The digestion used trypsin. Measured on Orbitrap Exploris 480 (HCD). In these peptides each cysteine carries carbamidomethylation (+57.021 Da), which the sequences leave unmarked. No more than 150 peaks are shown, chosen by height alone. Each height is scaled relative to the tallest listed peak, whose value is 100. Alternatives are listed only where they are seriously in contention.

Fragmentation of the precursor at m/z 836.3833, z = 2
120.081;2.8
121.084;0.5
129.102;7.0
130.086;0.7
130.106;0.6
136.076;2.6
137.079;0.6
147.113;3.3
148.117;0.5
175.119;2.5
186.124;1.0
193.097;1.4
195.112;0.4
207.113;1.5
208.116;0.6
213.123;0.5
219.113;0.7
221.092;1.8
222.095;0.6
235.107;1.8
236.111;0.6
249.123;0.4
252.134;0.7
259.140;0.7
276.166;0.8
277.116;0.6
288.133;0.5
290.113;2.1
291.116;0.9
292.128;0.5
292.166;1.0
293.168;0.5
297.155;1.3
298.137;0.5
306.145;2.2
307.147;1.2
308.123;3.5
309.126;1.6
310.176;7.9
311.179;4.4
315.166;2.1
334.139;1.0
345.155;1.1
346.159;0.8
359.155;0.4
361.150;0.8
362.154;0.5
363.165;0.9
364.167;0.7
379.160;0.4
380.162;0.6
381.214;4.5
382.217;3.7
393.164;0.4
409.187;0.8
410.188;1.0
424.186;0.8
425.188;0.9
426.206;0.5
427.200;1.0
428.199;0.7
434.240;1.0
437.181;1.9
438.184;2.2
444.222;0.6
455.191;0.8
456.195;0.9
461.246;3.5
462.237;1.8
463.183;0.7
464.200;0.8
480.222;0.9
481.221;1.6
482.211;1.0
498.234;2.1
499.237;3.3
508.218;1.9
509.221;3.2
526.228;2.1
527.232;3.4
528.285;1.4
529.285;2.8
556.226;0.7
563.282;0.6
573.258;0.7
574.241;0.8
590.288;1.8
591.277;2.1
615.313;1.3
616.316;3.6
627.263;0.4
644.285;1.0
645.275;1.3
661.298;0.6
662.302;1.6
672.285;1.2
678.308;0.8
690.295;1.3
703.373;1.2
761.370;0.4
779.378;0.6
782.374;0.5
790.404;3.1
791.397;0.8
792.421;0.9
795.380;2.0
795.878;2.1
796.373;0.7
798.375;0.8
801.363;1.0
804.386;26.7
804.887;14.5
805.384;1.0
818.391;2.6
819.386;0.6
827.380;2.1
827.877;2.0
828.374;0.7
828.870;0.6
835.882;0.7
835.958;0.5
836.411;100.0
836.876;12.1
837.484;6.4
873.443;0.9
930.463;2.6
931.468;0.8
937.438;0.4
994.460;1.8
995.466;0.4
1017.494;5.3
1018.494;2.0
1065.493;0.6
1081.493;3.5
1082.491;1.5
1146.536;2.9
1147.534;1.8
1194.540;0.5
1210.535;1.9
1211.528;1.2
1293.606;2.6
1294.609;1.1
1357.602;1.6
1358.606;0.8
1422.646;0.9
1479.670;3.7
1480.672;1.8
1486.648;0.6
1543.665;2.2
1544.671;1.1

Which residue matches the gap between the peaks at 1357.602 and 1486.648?
The gap amounts to 129.046; the matching residue is glutamate (E) at residue mass 129.043.

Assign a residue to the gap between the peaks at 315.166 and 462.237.
The spacing comes out at 147.071. That corresponds to phenylalanine (F), residue mass 147.068.

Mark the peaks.
120.081 immonium F, 121.084 immonium F M+1, 175.119 y1, 186.124 b2, 259.140 y2-NH3, 276.166 y2, 297.155 b3-H2O, 298.137 b3-NH3, 315.166 b3, 334.139 internal-GEF, 434.240 a4, 444.222 b4-H2O, 461.246 y4, 462.237 b4, 463.183 internal-GEFE, 563.282 a5, 590.288 y5, 591.277 b5, 678.308 b6, 690.295 b13-NH3++, 703.373 y6, 790.404 y7, 804.386 parent-CH4SO++, 804.887 parent-CH4SO++ M+1, 805.384 parent-CH4SO++ M+2, 827.380 parent-H2O++, 827.877 parent-H2O++ M+1, 828.374 parent-H2O++ M+2, 828.870 parent-H2O++ M+3, 873.443 y8-CH4SO, 930.463 y9-CH4SO, 931.468 y9-CH4SO M+1, 937.438 y8, 994.460 y9, 995.466 y9 M+1, 1017.494 y10-CH4SO, 1018.494 y10-CH4SO M+1, 1081.493 y10, 1082.491 y10 M+1, 1146.536 y11-CH4SO, 1147.534 y11-CH4SO M+1, 1210.535 y11, 1211.528 y11 M+1, 1293.606 y12-CH4SO, 1294.609 y12-CH4SO M+1, 1357.602 y12, 1358.606 y12 M+1, 1422.646 y13-CH4SO, 1479.670 y14-CH4SO, 1480.672 y14-CH4SO M+1, 1486.648 y13, 1543.665 y14, 1544.671 y14 M+1

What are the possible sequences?
  KGEFESGM(ox)SLEGQTR (confident)

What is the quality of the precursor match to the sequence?
m/z (calc) = 836.3858; error = -3.0 ppm.

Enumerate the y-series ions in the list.
y1, y2, y4, y5, y6, y7, y8, y9, y10, y11, y12, y13 and y14.

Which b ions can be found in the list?
b2, b3, b4, b5 and b6.